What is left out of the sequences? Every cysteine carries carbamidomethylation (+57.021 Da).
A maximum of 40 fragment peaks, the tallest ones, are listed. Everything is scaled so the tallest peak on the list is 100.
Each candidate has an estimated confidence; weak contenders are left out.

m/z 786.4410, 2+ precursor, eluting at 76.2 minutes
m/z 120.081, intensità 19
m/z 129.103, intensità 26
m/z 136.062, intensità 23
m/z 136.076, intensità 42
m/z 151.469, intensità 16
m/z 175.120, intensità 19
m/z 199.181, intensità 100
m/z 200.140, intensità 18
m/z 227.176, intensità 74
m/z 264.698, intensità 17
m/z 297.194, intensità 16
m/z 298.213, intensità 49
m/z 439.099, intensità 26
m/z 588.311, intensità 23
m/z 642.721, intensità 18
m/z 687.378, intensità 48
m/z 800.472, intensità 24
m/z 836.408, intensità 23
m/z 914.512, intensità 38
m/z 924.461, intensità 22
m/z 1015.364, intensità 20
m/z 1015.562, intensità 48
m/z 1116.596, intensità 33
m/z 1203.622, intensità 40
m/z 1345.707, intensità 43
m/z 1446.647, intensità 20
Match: IIAASTTNLVNEAVR
Confidence: 99%
Lower-ranked matches: none found
Modified residues: none; Theoretical neutral mass: 1570.8679 Da; Precursor mass error: -0.3 ppm; Intensity explained: 64%; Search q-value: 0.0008; Measured neutral mass: 1570.867 Da
Matched peaks:
| m/z | ion |
|---|---|
| 199.181 | a2 |
| 227.176 | b2 |
| 298.213 | b3 |
| 1015.562 | y9 |
| 687.378 | y6 |
| 1345.707 | y13 |
| 1203.622 | y11 |
| 914.512 | y8 |
| 1116.596 | y10 |
| 800.472 | y7 |
| 588.311 | y5 |
| 175.120 | y1 |

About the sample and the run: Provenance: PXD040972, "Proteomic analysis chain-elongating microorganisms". The sample: organism: Clostridium kluyveri-dominated enrichment culture; material: cell pellet; medium: mineral medium. Proteins were cut into peptides with trypsin. The peptide ions were fragmented by HCD; the mass spectrometer was Q Exactive.